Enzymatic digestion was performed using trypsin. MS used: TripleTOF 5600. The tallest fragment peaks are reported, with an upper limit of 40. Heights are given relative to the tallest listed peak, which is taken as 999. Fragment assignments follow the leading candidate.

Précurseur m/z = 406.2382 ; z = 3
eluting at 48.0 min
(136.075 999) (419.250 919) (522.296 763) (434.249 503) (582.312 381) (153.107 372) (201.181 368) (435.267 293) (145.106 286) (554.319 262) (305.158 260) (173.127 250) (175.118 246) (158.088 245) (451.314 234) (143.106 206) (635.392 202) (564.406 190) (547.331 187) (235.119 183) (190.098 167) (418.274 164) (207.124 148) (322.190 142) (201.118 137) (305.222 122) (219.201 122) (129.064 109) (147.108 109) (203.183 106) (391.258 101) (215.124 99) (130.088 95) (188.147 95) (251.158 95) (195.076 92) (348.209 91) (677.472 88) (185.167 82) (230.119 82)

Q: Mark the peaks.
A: y1 at 175.12; y2 at 322.19; y3 at 435.27; y4 at 522.30; y5 at 635.39; b1 at 419.25; b2 at 582.31; y1-NH3 at 158.09; y2-NH3 at 305.16; a1 at 391.26; a2 at 554.32; Y immonium at 136.08

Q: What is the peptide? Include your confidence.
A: (+304.21)-NYLSIFR (prob. 99%)

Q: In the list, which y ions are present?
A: y1, y2, y3, y4 and y5.

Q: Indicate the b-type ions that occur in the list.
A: b1 and b2.

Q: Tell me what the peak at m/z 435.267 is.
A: That's y3 at m/z 435.267, in other words the last 3 residues (IFR), charge 1+.

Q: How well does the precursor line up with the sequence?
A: By calculation the m/z is 406.2379, which means an error of +0.7 ppm.